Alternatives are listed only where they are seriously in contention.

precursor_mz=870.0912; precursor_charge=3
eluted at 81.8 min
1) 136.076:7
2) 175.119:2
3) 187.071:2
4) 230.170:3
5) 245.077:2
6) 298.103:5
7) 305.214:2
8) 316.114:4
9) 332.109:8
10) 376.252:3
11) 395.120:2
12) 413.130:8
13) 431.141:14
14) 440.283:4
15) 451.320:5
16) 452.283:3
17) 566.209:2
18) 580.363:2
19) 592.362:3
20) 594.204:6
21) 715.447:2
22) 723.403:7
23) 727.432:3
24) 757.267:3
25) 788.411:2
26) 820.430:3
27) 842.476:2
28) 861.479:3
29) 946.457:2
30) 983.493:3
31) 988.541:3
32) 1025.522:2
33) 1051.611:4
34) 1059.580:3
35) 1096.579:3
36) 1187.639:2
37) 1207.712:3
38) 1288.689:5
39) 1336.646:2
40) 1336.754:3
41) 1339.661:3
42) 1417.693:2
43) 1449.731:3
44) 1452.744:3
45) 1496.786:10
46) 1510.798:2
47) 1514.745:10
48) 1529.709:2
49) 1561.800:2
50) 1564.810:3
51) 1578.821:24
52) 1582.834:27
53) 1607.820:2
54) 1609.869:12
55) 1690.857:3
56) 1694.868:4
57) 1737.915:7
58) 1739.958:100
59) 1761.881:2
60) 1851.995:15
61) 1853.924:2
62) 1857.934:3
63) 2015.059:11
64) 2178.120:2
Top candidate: [Acetyl]-GSEDYYLELC[Carbamidomethyl]ERPVQFEK[TMTpro]
How sure: 99%
Could also be: none
Modified residues: acetylation on the N-terminus, carbamidomethylation on C10 and a TMTpro tag on K18; Precursor error: +1.2 ppm; Matched intensity: 33%; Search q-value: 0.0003; Protein: Regulator of MON1-CCZ1 complex (Rmc1, Q5PPI8); Position in protein: 2-19; Residues whose order the peaks leave open: G1-S2, L7-E8, P13-Q15
Annotated peaks:
1) 136.076:7 <immonium Y>
2) 175.119:2 <?>
3) 187.071:2 <b2>
4) 230.170:3 <?>
5) 245.077:2 <?>
6) 298.103:5 <b3-H2O>
7) 305.214:2 <whole tag>
8) 316.114:4 <b3>
9) 332.109:8 <int(SED)>
10) 376.252:3 <?>
11) 395.120:2 <?>
12) 413.130:8 <b4-H2O>
13) 431.141:14 <b4>
14) 440.283:4 <?>
15) 451.320:5 <y1>
16) 452.283:3 <?>
17) 566.209:2 <a5>
18) 580.363:2 <y2>
19) 592.362:3 <?>
20) 594.204:6 <b5>
21) 715.447:2 <?>
22) 723.403:7 <?>
23) 727.432:3 <y3>
24) 757.267:3 <b6>
25) 788.411:2 <?>
26) 820.430:3 <?>
27) 842.476:2 <?>
28) 861.479:3 <?>
29) 946.457:2 <?>
30) 983.493:3 <?>
31) 988.541:3 <?>
32) 1025.522:2 <?>
33) 1051.611:4 <y6>
34) 1059.580:3 <?>
35) 1096.579:3 <?>
36) 1187.639:2 <?>
37) 1207.712:3 <y7>
38) 1288.689:5 <?>
39) 1336.646:2 <?>
40) 1336.754:3 <y8>
41) 1339.661:3 <?>
42) 1417.693:2 <?>
43) 1449.731:3 <?>
44) 1452.744:3 <?>
45) 1496.786:10 <y9>
46) 1510.798:2 <?>
47) 1514.745:10 <?>
48) 1529.709:2 <?>
49) 1561.800:2 <?>
50) 1564.810:3 <?>
51) 1578.821:24 <?>
52) 1582.834:27 <?>
53) 1607.820:2 <?>
54) 1609.869:12 <y10>
55) 1690.857:3 <?>
56) 1694.868:4 <?>
57) 1737.915:7 <?>
58) 1739.958:100 <?>
59) 1761.881:2 <?>
60) 1851.995:15 <y12>
61) 1853.924:2 <?>
62) 1857.934:3 <?>
63) 2015.059:11 <y13>
64) 2178.120:2 <y14>
Further peaks fit a co-eluting peptide: [TMTpro]-C[Carbamidomethyl]LQNYIPPQSLTLSC[Carbamidomethyl]PVC[Carbamidomethyl]R (3+, m/z 870.78): y1 175.12, b4 820.43, b5 983.49, b6 1096.58, y12 1417.69, y13 1514.75

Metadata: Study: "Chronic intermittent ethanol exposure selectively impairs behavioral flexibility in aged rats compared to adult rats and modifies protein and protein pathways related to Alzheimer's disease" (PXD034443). The material is from Rattus norvegicus. Sample conditions: material: hippocampus; time: aged (70 weeks old at start); tmt mix: ethanol gavage and water gavage rats; fraction: 12. Proteins were proteolysed with trypsin. The measurements were made on Q Exactive HF.